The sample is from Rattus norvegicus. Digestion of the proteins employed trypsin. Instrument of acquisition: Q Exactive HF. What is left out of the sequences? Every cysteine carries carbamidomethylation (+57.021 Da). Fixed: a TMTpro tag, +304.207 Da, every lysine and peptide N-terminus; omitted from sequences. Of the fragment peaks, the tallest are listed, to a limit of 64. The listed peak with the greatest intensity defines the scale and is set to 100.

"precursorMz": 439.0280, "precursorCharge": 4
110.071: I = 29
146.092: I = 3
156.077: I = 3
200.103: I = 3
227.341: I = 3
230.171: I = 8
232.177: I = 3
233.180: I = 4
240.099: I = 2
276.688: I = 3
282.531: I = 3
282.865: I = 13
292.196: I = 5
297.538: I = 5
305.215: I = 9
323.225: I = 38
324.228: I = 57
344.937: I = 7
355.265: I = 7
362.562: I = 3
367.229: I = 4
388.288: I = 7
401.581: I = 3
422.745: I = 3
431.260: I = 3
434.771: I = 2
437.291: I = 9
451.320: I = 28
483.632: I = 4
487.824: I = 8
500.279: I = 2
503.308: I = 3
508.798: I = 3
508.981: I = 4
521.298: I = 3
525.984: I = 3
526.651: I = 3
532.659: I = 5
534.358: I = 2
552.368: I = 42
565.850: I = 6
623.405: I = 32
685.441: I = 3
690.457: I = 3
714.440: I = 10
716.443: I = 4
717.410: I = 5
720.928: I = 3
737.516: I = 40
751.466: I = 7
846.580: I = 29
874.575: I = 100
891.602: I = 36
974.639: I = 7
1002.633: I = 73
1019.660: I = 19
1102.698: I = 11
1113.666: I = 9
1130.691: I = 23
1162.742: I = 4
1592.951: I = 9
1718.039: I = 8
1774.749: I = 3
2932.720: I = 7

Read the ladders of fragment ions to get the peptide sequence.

Precursor (4+) at m/z 439.0280: neutral mass 1752.083 Da.

From the C-terminus, the y series, with water plus one proton (19.018) as its origin:
y1 451.320: +432.302 = K(+304.21)
y2 552.368: +101.048 = T
y3 623.405: +71.037 = A
y4 751.466: +128.061 = Q
What remains between the final y ion and the whole peptide (MH+)? 1001.62 = a gap of unknown composition

The b ladder begins at 1.007 (a proton) and is read from the N-terminus:
b1 737.516: +736.509 = K(+304.21) with the terminal +304.21
b2 874.575: +137.059 = H
b3 1002.633: +128.058 = Q
b4 1130.691: +128.058 = Q
Difference between MH+ less water and the last b ion: 604.39 = a gap of unknown composition

The spectrum is assigned to KHQQATK, calculated mass 1752.083 Da.

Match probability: 99%
Fragment ions: y_1 at 451.320, y_2 at 552.368, y_2++ at 276.688, y_3 at 623.405, y_4 at 751.466, y_6++ at 508.798, b_1 at 737.516, b_2 at 874.575, b_2+++ at 292.196, b_3 at 1002.633, b_4 at 1130.691, b_4++ at 565.850, y_2-H2O at 534.358, y_4-H2O++ at 367.229, y_5-H2O++ at 431.260, y_6-NH3++ at 500.279, b_4-NH3 at 1113.666, a_2 at 846.580, a_3 at 974.639, a_4 at 1102.698, precursor-NH3++++ at 434.771, int(QA) at 200.103, imm H at 110.071, intact tag at 305.215